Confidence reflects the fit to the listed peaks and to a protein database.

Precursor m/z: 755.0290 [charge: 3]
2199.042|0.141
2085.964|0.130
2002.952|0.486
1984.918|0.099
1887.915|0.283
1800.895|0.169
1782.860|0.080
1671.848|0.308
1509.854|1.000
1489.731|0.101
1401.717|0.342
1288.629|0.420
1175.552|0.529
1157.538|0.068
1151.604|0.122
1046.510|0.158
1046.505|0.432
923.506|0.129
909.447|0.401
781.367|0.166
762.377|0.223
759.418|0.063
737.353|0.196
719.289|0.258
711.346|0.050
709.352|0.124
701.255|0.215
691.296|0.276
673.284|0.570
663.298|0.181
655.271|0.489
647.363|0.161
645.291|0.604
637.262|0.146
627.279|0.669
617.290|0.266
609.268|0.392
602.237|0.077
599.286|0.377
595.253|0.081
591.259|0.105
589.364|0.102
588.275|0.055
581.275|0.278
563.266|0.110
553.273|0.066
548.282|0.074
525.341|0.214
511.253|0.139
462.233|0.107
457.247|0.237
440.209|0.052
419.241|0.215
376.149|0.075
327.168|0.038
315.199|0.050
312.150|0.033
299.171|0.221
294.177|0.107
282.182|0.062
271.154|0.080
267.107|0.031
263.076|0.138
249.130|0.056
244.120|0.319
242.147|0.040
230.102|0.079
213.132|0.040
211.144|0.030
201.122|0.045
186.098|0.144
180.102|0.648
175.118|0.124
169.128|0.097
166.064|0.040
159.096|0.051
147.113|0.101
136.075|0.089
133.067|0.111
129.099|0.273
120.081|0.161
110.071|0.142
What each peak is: y9 1175.552, y17 2002.952, y8 1046.505, y10 1288.629, y7 909.447, y11 1401.717, y14 1671.848, y16 1887.915, y6 762.377, y3 419.241, y15 1800.895, imm F 120.081, imm H 110.071, y1 175.118, y17-H2O 1984.918, y15-H2O 1782.860, b3 376.149, y4 548.282, y9-H2O 1157.538, y9 2+ 588.275
Best hit: IM[Oxidation]DSEGNVLIEHFDVEPFR
P(correct): 99%
Lower-ranked matches: none found
Formula: C100H151N25O33S | Bonds covered: 13 of 18 | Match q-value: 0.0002 | Neutral mass: 2262.065 Da

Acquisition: The peptides come from proteins digested with trypsin.